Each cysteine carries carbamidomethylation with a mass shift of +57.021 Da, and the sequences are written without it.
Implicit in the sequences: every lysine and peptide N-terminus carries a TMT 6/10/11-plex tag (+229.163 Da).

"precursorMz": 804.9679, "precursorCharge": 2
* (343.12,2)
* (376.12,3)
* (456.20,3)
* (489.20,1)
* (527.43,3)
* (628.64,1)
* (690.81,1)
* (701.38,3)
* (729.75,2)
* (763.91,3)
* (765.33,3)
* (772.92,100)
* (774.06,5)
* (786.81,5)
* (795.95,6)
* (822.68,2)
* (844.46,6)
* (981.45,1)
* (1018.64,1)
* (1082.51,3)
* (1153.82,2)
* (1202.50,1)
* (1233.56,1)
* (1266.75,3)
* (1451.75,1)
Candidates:
#1 ILATTDM(+15.99)EIK 0.99
Precursor mass error: +0.2 ppm | Explained intensity: 21%
Peak annotations: {"y1+": 376.12, "y4+": 765.33, "y7+": 1082.51, "y9+": 1266.75, "b1+": 343.12, "b2+": 456.20, "b3+": 527.43, "b6+": 844.46, "b9+": 1233.56, "a5+": 701.38, "precursor-H2O++": 795.95}

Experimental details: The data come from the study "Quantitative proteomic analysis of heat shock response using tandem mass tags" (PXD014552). Organism(s): Saccharomyces cerevisiae. Recorded for this sample: run type: fraction series; method: TMT 2-plex, multinotch SPS-MS3, Orbitrap Fusion; fraction: super-fraction 8. Fragment tolerance: 0.5 m/z.